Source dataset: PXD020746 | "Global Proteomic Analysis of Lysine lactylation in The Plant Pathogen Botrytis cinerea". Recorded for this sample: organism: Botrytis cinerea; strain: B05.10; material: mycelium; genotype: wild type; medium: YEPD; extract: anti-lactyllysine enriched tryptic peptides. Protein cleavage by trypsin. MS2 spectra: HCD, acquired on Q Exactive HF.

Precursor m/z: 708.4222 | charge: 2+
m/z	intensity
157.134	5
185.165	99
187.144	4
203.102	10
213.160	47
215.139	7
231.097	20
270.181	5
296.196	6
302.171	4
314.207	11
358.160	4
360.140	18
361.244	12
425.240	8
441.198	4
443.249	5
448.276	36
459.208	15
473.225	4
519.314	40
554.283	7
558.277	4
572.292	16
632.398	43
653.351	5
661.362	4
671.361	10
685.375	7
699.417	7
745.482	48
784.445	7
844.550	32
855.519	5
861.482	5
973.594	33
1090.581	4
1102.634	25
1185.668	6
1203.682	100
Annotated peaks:
a2: 185.17
int IT-CO: 187.14
int TE-CO: 203.10
b2: 213.16
int IT: 215.14
int TE: 231.10
b3-H2O: 296.20
int SK[hydroxyisobutyryl]: 302.17
b3: 314.21
int EEV: 358.16
int TEE: 360.14
y2: 361.24
b4-H2O: 425.24
b4: 443.25
y3: 448.28
int TEEV: 459.21
int ITEE: 473.23
y4: 519.31
b5-H2O: 554.28
b5: 572.29
y5: 632.40
b6-H2O: 653.35
b6: 671.36
precursor-H2O(2+): 699.42
y6: 745.48
b7: 784.45
y7: 844.55
y8: 973.59
y9: 1102.63
y10-H2O: 1185.67
y10: 1203.68
Shortlist:
- VITEEVLLASK[hydroxyisobutyryl]K: 0.90
Monoisotopic mass: 1414.8283 Da
Precursor error: +1.1 ppm
Intensity explained: 94%
Cleavages seen: 9 of 11
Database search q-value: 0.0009
Stretches of unproven order: V1-I2, K11-K12